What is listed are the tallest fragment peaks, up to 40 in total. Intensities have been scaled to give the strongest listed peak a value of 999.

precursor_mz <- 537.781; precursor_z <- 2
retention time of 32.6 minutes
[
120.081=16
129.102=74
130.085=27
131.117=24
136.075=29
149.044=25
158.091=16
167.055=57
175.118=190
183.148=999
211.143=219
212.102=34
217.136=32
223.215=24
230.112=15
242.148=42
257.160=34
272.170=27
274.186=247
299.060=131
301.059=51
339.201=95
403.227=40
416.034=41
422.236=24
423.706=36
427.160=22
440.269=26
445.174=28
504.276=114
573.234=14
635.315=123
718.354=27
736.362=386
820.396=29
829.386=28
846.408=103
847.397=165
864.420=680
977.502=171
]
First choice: PIQTMTEVR
Confidence: 99%
PTMs: none | Theoretical neutral mass: 1073.5539 Da | Matched intensity: 84% | Backbone bonds with an ion: 8 of 8 | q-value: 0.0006 | From protein: T-complex protein 1 subunit epsilon (Cct5, P80316) | Residues: 470-478 | Specificity: one end was not made by the enzyme
Peak annotations:
[
120.081=16 (n/a)
129.102=74 (n/a)
130.085=27 (n/a)
131.117=24 (n/a)
136.075=29 (n/a)
149.044=25 (n/a)
158.091=16 (y1-NH3)
167.055=57 (n/a)
175.118=190 (y1)
183.148=999 (a2)
211.143=219 (b2)
212.102=34 (QT-H2O internal)
217.136=32 (n/a)
223.215=24 (n/a)
230.112=15 (QT internal)
242.148=42 (IQ internal)
257.160=34 (y2-NH3)
272.170=27 (n/a)
274.186=247 (y2)
299.060=131 (n/a)
301.059=51 (n/a)
339.201=95 (b3)
403.227=40 (y3)
416.034=41 (n/a)
422.236=24 (b4-H2O)
423.706=36 (y7-H2O^2)
427.160=22 (n/a)
440.269=26 (n/a)
445.174=28 (n/a)
504.276=114 (y4)
573.234=14 (n/a)
635.315=123 (y5)
718.354=27 (y6-H2O)
736.362=386 (y6)
820.396=29 (n/a)
829.386=28 (n/a)
846.408=103 (y7-H2O)
847.397=165 (y7-NH3)
864.420=680 (y7)
977.502=171 (y8)
]

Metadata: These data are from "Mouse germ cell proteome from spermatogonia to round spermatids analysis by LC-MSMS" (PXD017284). The origin of the sample is Mus musculus. The sample: material: male germ cells; fraction: fraction 2. Proteolysis: trypsin. Fragmentation by HCD; spectra measured on Q Exactive HF.